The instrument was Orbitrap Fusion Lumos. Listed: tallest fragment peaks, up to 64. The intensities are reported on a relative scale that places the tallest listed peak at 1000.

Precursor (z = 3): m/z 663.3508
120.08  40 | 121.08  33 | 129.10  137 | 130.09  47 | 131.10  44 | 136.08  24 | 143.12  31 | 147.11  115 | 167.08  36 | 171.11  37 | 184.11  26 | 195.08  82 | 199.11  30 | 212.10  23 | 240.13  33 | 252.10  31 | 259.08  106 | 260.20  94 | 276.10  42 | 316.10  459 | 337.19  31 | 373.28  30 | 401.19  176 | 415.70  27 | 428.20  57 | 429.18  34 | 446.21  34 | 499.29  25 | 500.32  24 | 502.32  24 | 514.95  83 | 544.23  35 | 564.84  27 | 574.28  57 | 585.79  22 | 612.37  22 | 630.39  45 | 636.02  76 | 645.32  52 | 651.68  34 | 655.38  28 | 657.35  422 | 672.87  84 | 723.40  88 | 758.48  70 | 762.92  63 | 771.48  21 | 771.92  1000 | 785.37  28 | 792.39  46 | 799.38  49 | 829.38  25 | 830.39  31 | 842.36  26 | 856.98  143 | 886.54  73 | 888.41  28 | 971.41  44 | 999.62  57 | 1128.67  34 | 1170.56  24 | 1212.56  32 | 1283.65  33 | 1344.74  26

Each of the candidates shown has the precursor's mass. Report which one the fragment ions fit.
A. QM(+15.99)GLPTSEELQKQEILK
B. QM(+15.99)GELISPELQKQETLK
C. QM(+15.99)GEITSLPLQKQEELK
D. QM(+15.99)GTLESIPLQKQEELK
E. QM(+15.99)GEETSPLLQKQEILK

A, namely QM(+15.99)GLPTSEELQKQEILK.

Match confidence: 99%
Marked peaks:
* 129.10 = y1-H2O
* 130.09 = y1-NH3
* 143.12 = GL-CO internal
* 147.11 = y1
* 171.11 = GL internal
* 199.11 = PT internal
* 212.10 = b2-CH4SO
* 259.08 = b2-NH3
* 260.20 = y2
* 276.10 = b2
* 316.10 = b3-NH3
* 373.28 = y3
* 428.20 = b4-H2O
* 429.18 = b4-NH3
* 446.21 = b4
* 499.29 = ELQK internal
* 500.32 = y8^2
* 502.32 = y4
* 544.23 = PTSEE internal
* 564.84 = y9^2
* 612.37 = y5-H2O
* 630.39 = y5
* 657.35 = precursor-H2O^3
* 672.87 = y11^2
* 723.40 = y12^2
* 758.48 = y6
* 762.92 = y13-H2O^2
* 771.92 = y13^2
* 799.38 = b14-H2O^2
* 856.98 = y15^2
* 886.54 = y7
* 971.41 = b9-H2O
* 999.62 = y8
* 1128.67 = y9
* 1212.56 = b11-H2O
* 1344.74 = y11